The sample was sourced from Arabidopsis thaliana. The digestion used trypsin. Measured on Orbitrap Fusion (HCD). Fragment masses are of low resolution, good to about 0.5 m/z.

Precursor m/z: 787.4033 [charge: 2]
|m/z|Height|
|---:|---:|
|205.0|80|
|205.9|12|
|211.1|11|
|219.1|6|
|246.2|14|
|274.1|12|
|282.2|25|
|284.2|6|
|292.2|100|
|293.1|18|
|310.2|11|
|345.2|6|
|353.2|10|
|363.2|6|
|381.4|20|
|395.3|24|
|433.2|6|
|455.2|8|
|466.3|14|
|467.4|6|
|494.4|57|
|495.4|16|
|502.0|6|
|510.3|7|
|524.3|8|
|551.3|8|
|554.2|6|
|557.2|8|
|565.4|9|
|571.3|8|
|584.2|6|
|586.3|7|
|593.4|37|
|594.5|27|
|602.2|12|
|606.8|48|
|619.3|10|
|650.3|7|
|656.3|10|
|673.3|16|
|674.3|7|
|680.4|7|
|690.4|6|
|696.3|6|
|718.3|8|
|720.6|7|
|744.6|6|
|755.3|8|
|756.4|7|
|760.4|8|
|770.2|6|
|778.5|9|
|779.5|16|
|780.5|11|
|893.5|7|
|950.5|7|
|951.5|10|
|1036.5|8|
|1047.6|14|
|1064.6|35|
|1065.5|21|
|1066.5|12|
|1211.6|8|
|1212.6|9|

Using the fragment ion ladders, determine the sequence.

Taking the precursor at m/z 787.4033 with its charge of 2+, we get a neutral mass of 1572.792 Da.

y series | from C-terminus | start H2O + H+ (19.018):
y1 205.0: +186.0 = W
y2 292.2: +87.2 = S
y4 510.3: +218.1 = maybe A + F, or A + M(+15.99), or C + D, or M + S; order not shown
MH+ exceeds the last y ion by 1063.5, corresponding to a gap of unknown composition

Reading the b ions from the N-terminus, with a proton (1.007) as the start:
b? 310.2: +309.2 = a gap of unknown composition
b? 381.4: +71.2 = A
b? 494.4: +113.0 = L/I
b? 593.4: +99.0 = V
b? 779.5: +186.1 = maybe W, or A + D, or E + G, or S + V; order not shown
b? 893.5: +114.0 = N
b? 950.5: +57.0 = G
b? 1064.6: +114.1 = N
b? 1211.6: +147.0 = F
Spacing between the final b ion and MH+ minus water: 344.2 = a gap of unknown composition

Given the precursor mass, the b ion at 1211.6 and the y ion at 292.2 break bonds that are 71.0 apart: A

The steps fix <gap 309.2>ALV<gap 186.1>NGNFASW, where a mass stands for residues that they leave open. L is written for L/I.

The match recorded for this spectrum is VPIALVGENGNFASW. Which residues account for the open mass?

- VPI: calculated 309.205, observed 309.2
- GE: calculated 186.064, observed 186.1
Peptide mass: 1572.794 Da (calculated).

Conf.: 99%
Peak assignments: 205.0 (y1), 274.1 (y2-18), 282.2 (a3), 292.2 (y2), 310.2 (b3), 345.2 (y3-18), 353.2 (a4), 381.4 (b4), 466.3 (a5), 494.4 (b5), 495.4 (b5 13C), 510.3 (y4), 565.4 (a6), 593.4 (b6), 778.5 (p-18(2+)), 779.5 (b8), 893.5 (b9), 950.5 (b10), 1036.5 (a11), 1047.6 (b11-17), 1064.6 (b11), 1065.5 (b11 13C), 1211.6 (b12)